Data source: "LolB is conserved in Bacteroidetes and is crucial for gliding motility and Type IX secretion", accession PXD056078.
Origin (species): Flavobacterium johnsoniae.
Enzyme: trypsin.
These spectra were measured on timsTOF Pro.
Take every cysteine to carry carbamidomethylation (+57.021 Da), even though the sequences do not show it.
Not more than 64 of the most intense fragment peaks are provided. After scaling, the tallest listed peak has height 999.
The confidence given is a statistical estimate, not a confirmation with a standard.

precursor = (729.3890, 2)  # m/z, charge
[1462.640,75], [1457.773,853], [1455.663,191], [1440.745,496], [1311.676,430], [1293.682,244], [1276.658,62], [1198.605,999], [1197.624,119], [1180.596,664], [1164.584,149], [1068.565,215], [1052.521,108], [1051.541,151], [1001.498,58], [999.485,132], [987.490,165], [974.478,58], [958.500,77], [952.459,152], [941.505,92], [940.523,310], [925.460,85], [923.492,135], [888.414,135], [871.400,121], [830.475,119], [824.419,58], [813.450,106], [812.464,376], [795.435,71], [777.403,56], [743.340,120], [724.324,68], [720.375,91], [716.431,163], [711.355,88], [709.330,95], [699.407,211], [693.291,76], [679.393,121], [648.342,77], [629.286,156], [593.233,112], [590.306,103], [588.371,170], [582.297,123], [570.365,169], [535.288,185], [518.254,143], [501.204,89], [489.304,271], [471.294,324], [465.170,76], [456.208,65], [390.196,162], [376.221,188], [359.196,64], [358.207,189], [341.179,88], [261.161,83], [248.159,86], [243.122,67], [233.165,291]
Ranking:
1. SKGALIFTNSEYK, probability 90%
Calculated monoisotopic mass: 1456.7562 Da
Matched intensity: 19%
Protein: TonB-dependent Receptor Plug Domain (SAMN05444388_101504, A0A1M5GPF1)
Residues: 487-499
Residues whose order the peaks leave open: S1-L5, F7-Y12
Ions assigned:
p	1457.773
b12	1311.676
b7-H2O	699.407
b6	570.365
y7	888.414
y7-NH3	871.400
p-H2O^2	720.375
y6-NH3	724.324
y8	1001.498